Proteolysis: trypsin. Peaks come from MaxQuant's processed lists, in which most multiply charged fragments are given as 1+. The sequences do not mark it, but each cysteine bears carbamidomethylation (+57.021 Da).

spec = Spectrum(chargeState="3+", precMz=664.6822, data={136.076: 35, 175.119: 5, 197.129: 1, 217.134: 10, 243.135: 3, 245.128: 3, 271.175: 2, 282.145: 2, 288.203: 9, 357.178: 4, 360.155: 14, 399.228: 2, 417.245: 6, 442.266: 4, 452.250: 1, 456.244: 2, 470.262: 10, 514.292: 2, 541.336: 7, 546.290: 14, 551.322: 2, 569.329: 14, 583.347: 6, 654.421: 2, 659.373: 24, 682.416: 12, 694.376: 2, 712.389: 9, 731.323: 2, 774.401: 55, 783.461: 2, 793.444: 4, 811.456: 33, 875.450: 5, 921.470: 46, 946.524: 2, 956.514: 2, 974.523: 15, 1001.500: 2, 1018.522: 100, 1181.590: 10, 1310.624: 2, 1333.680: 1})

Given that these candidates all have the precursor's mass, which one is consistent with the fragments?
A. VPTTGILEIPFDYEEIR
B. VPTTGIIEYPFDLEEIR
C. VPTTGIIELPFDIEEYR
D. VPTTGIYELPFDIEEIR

B fits best. Counting the matched b and y ions gives 12 for A, 18 for B, 9 for C and 14 for D.

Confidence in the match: 99%
Peaks accounted for: 1018.52 -> y8, 774.40 -> y6, 921.47 -> y7, 136.08 -> immonium Y, 811.46 -> b8, 659.37 -> y5, 974.52 -> b9, 360.16 -> int(PFD), 569.33 -> b6, 546.29 -> y4, 682.42 -> b7, 217.13 -> int(PF-CO), 1181.59 -> y9, 470.26 -> int(PTTGI), 288.20 -> y2, 541.34 -> a6, 583.35 -> int(PTTGII), 417.25 -> y3, 175.12 -> y1, 357.18 -> int(PTTG), 793.44 -> b8-H2O, 245.13 -> int(PF), 243.14 -> int(IE), 956.51 -> b9-H2O, 783.46 -> a8, 456.24 -> b5, 1001.50 -> y8-NH3, 946.52 -> a9, 399.23 -> b4, 551.32 -> b6-H2O, 654.42 -> a7, 1310.62 -> y10, 271.18 -> y2-NH3, 731.32 -> int(PFDLEE), 1333.68 -> b12, 197.13 -> b2